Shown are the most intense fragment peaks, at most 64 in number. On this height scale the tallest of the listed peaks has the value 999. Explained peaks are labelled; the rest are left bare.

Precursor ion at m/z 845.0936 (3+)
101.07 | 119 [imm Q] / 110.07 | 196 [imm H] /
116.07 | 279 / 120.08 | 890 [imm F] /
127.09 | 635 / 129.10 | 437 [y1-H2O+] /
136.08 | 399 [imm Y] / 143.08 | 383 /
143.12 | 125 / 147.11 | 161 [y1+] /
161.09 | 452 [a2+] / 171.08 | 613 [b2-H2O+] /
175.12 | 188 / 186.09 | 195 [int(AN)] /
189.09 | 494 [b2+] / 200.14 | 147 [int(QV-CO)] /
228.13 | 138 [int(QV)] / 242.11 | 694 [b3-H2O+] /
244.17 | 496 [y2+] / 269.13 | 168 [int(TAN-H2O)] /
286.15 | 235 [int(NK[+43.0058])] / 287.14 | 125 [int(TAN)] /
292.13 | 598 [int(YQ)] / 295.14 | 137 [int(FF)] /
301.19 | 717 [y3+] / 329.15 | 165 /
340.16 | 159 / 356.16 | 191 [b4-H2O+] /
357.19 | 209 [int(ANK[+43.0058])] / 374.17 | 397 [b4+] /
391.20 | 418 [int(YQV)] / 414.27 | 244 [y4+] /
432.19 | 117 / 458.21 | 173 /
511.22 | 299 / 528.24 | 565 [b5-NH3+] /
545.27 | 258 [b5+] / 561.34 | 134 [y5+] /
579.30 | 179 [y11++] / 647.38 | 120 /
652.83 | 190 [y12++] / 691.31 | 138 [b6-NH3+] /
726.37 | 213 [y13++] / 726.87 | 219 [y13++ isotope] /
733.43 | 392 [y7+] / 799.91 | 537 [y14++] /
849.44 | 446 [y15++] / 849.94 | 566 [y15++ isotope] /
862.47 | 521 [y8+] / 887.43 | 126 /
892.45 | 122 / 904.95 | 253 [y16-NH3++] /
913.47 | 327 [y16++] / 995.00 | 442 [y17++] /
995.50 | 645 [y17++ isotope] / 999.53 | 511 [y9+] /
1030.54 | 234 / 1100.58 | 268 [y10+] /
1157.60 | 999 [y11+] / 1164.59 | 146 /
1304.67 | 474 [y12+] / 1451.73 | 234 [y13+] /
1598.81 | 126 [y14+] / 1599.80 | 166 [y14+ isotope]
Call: STANK[+43.0058]YQVFFFGTHETAFLGPK (confidence 99%)
Modified residues: carbamylation on K5; Formula: C119H169N29O33; Error: +6.0 ppm; Share of listed intensity explained: 84%; Protein: Hepatoma-derived growth factor (HDGF, P51858); Location: 40-61; Species: Homo sapiens; Order not fixed by the main ion series: S1-T2, A3-N4, T16-A17

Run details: The sample under study is from Homo sapiens. The sample: clinical group: histologically normal; time: adult; material: CD4+ T cells; extract: SDS-PAGE gel protein fractionation; method: gel fractionation, LTQ Orbitrap Velos; fraction: 22. The digestion used trypsin. How were the ions fragmented? By HCD.